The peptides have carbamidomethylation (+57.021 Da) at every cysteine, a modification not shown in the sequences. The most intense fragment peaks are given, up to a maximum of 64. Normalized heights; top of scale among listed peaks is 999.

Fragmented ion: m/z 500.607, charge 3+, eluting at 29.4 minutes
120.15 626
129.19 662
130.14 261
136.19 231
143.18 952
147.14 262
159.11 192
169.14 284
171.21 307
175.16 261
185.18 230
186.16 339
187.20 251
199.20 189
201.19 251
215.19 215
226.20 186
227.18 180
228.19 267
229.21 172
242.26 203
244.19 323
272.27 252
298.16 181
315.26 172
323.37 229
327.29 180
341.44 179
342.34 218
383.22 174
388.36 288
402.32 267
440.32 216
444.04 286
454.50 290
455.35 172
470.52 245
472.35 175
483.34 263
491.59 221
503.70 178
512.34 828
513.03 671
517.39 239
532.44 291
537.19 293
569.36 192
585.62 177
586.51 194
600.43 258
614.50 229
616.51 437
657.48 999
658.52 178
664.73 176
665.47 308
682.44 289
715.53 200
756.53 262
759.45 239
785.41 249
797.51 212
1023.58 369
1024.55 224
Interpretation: ANELDQNVVELKK [99%]
Modified residues: none
Formula: C64H110N18O23
Bonds covered: 8 of 12
Source protein: Prominin-1-A-like (A0A913YTY5)
Protein positions: 657-669
Order not shown by the fragments: A1-N2, D5-N7, L11-K12
Ion assignments: 147.14: y1 | 388.36: y3 | 517.39: y4 | 616.51: y5 | 715.53: y6 | 537.19: y9²⁺ | 186.16: b2 | 315.26: b3 | 785.41: b7 | 129.19: y1-H2O | 169.14: b2-NH3 | 298.16: b3-NH3

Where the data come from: Sample origin: Exaiptasia diaphana. Recorded for this sample: material: host tissue fraction (symbionts removed). Peptides were produced with trypsin as the protease. Fragmentation: HCD; instrument: Orbitrap Fusion Lumos. MS2 resolution: low (0.5 m/z tolerance).